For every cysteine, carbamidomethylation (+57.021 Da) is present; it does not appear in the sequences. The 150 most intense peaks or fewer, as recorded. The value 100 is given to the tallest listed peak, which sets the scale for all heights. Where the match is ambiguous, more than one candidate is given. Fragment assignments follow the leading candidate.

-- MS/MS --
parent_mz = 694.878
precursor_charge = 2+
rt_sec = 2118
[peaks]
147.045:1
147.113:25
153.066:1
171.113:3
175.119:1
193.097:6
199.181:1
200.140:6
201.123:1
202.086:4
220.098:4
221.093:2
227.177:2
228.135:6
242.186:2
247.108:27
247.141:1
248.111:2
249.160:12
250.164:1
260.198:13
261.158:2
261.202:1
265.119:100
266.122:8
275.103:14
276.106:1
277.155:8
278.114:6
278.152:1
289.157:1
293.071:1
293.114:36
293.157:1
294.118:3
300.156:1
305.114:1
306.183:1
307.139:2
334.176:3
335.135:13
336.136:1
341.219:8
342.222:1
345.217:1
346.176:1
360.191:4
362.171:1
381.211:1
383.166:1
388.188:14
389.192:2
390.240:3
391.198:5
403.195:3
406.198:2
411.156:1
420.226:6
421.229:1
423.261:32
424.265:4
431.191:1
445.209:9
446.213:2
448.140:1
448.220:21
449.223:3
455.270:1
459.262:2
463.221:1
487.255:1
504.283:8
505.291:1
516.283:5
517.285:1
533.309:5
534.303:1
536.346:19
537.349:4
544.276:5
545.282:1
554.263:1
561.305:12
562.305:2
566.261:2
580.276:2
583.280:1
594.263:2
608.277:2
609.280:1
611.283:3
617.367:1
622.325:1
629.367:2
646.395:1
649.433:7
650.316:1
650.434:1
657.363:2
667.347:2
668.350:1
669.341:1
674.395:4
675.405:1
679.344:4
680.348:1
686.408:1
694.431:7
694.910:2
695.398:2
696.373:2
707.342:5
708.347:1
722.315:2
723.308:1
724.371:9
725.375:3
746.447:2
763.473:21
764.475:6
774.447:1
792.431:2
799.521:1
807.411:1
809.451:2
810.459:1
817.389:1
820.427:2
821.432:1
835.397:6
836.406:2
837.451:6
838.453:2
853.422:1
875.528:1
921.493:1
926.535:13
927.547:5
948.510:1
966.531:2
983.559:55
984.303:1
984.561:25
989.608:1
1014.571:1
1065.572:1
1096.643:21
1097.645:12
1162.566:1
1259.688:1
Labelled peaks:
- 265.119: a2
- 983.559: y8
- 293.114: b2
- 423.261: y3
- 147.113: y1
- 984.561: y8 13C
- 448.220: int LGYN
- 1096.643: y9
- 763.473: y6
- 536.346: y4
- 388.188: b3-H2O
- 275.103: b2-H2O
- 926.535: y7
- 335.135: int GYN
- 260.198: y2
- 1097.645: y9 13C
- 249.160: int YL-CO
- 445.209: b4-H2O
- 341.219: int NII
- 504.283: int YNII
- 266.122: a2 13C
- 277.155: int YL
- 649.433: y5
- 193.097: int GY-CO
- 764.475: y6 13C
- 835.397: b7-H2O
- 278.114: int YN
- 228.135: int NI
- 200.140: int NI-CO
- 391.198: int YNI
- 424.265: y3 13C
- 537.349: y4 13C
- 171.113: int LG
- 449.223: int LGYN 13C
- 390.240: int IIY
- 294.118: b2 13C
- 334.176: int YLG
- 242.186: y2-H2O
- 836.406: b7-H2O 13C
- 389.192: b3-H2O 13C
- 221.093: int GY
- 608.277: b5-H2O
- 966.531: y8-NH3
- 722.315: b6-H2O
- 746.447: y6-NH3
- 446.213: b4-H2O 13C
- 227.177: int II
- 406.198: b3
- 650.434: y5 13C
- 463.221: b4
- 276.106: b2-H2O 13C
- 723.308: b6-NH3
- 505.291: int YNII 13C
- 250.164: int YL-CO 13C
- 261.202: y2 13C
- 199.181: int II-CO
- 336.136: int GYN 13C
- 342.222: int NII 13C
- 609.280: b5-H2O 13C
Peptide candidates: {"EYLGYNIIYIK": "99%"}
Explained intensity: 74%
Backbone bonds with an ion: 9 of 10
Precursor neutral mass: 1387.741 Da

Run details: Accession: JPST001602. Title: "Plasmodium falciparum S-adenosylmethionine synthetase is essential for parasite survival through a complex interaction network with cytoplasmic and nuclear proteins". The sample was digested using trypsin. The technique used to fragment the peptides was HCD.